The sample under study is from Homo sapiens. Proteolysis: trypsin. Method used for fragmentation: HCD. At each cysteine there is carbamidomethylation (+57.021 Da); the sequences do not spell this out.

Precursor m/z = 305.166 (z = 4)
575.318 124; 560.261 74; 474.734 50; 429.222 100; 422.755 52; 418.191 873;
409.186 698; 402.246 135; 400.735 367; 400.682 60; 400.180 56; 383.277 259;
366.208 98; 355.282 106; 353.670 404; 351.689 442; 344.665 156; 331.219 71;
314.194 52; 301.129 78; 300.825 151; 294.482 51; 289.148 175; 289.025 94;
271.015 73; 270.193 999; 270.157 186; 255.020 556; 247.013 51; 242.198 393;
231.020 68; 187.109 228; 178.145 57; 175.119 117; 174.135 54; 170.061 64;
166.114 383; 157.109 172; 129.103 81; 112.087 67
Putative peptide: RIIEEMDRR
Certainty: 0.99
Competing matches: -
Modified residues: none
Elemental formula: C49H88N18O16S
Calculated mass: 1216.6346 Da
Explained intensity: 62%
Cleavages seen: 6 of 8
Measured neutral mass: 1216.635 Da
Residues whose order the peaks leave open: R1-I2, M6-D7
Interpreted peaks: b2 = 270.19 | y6^2+ = 418.19 | y6-H2O^2+ = 409.19 | y5^2+ = 353.67 | a2 = 242.20 | y2^2+ = 166.11 | b3 = 383.28 | y4^2+ = 289.15 | y1-H2O = 157.11 | y5-H2O^2+ = 344.67 | y1 = 175.12 | a3 = 355.28 | y3-NH3 = 429.22 | y4-NH3 = 560.26 | y2 = 331.22 | immonium R-NH3 = 112.09 | y2-NH3 = 314.19 | y7^2+ = 474.73